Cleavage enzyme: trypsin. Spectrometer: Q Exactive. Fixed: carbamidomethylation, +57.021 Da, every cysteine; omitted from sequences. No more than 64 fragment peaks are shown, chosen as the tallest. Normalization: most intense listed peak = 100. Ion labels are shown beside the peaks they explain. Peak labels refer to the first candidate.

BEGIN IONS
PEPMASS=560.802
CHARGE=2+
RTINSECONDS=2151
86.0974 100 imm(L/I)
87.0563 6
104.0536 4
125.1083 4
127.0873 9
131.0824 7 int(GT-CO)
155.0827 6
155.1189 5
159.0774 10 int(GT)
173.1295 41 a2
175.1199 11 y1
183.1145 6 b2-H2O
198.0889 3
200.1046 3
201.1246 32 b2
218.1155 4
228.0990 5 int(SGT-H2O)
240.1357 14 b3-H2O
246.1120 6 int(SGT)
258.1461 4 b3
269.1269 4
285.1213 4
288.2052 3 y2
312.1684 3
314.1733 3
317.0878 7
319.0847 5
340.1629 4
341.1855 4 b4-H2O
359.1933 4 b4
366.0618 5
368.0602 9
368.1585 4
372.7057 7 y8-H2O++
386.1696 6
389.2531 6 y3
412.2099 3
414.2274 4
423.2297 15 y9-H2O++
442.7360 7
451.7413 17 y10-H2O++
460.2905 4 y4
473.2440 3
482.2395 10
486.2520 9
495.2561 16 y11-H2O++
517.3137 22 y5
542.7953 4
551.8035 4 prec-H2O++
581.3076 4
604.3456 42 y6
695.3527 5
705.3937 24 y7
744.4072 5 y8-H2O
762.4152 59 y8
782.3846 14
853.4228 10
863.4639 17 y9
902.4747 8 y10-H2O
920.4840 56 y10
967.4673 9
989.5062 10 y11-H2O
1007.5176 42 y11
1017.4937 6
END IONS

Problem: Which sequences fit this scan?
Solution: LSGTGTSGATLR
Probability: 90%
Lower-ranked matches: LSGTGTSGATIR [10%]
Mass alone cannot separate the I and L versions.

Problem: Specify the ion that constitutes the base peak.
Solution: m/z 86.0974 = imm(L/I); the immonium ion of leucine or isoleucine.